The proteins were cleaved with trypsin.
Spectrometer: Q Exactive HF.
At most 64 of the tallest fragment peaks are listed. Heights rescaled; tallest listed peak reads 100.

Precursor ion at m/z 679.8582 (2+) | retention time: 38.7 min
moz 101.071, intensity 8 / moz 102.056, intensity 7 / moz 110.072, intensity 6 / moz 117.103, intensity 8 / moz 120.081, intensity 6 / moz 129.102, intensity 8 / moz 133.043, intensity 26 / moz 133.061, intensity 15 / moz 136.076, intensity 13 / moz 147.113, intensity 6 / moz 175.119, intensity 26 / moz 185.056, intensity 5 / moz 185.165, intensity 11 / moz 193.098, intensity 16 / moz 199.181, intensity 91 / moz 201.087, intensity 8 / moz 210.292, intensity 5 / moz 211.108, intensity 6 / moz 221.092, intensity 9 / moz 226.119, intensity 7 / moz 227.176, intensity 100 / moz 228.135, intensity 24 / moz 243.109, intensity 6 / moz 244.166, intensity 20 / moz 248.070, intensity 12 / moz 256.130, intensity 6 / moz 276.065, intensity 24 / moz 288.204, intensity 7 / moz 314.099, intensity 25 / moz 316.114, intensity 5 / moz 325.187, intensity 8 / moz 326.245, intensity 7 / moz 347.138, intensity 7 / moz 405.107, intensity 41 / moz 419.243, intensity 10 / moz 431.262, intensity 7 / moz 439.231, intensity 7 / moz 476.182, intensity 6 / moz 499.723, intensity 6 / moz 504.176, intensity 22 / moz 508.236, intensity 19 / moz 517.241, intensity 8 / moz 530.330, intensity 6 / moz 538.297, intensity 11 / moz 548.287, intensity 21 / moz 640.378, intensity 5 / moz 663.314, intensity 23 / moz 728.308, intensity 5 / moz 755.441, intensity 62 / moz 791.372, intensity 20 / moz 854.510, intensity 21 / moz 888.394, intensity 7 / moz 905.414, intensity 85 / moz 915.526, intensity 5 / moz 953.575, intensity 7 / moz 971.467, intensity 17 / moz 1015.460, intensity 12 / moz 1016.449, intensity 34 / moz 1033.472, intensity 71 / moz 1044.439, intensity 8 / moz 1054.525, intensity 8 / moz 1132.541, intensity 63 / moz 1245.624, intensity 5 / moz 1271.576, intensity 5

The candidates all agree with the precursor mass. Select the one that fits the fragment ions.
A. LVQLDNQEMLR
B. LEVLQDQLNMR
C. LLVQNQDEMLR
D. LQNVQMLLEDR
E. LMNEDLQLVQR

Choice C, LLVQNQDEMLR. Number of matched b and y ions: 6 for A, 2 for B, 13 for C, 2 for D and 2 for E.

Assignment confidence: near certain, 99%
Peak identities:
b2	227.176
a2	199.181
y7	905.414
y8	1033.472
y9	1132.541
y8-NH3	1016.449
y1	175.119
int. VQ	228.135
y5	663.314
int. QDEM	504.176
y4	548.287
y6	791.372
y8-H2O^2	508.236
y8-H2O	1015.460
y3	419.243
imm. Q	101.071
y8^2	517.241
imm. E	102.056
b3	326.245
y7-NH3	888.394
y2	288.204
int. QN	243.109
y10	1245.624